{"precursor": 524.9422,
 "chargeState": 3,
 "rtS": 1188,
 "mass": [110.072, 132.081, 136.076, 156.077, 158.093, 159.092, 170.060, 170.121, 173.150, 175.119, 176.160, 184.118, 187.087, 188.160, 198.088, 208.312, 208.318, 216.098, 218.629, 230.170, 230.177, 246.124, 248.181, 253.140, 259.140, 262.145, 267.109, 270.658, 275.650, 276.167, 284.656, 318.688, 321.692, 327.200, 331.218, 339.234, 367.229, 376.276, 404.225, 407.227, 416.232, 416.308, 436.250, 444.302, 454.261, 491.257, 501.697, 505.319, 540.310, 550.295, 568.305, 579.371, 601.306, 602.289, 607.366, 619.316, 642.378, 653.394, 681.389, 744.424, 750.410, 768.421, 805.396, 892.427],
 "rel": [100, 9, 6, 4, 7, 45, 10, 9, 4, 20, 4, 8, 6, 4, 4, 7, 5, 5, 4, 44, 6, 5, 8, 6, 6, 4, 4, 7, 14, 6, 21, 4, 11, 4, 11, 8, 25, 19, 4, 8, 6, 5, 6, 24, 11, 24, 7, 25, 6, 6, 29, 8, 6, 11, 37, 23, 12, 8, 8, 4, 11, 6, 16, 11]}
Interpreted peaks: y1 175.12; y2 276.17; y3 404.23; y4 491.26; y5 619.32; y6 805.40; y7 892.43; b1 367.23; b1++ 184.12; b2 454.26; b3 568.31; b3++ 284.66; b4 681.39; b5 768.42; y1-NH3 158.09; y2-NH3 259.14; y5-H2O 601.31; y5-NH3 602.29; b2-H2O 436.25; b2-H2O++ 218.63; b3-H2O 550.30; b3-H2O++ 275.65; b5-H2O 750.41; a1 339.23; a3 540.31; a4 653.39; int QS-H2O 198.09; int QS 216.10; Imm-H 110.07; Imm-W 159.09; tag ion 230.17
Suggested sequence: [TMT6plex]-HSNLSWQSQTR
Est. probability: 99%
Modified residues: a TMT 6/10/11-plex tag on the N-terminus; Molecular formula: C64[13C]4H106N21[15N]O21; Calculated mass: 1571.8007 Da; Precursor error: +2.6 ppm; Backbone bonds with an ion: 10 of 10; Species: Homo sapiens; Measured neutral mass: 1571.805 Da

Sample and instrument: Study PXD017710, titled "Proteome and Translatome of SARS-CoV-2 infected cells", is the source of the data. The origin of the sample is Homo sapiens. The proteins underwent trypsin digestion. How were the spectra acquired? On Q Exactive HF, using HCD.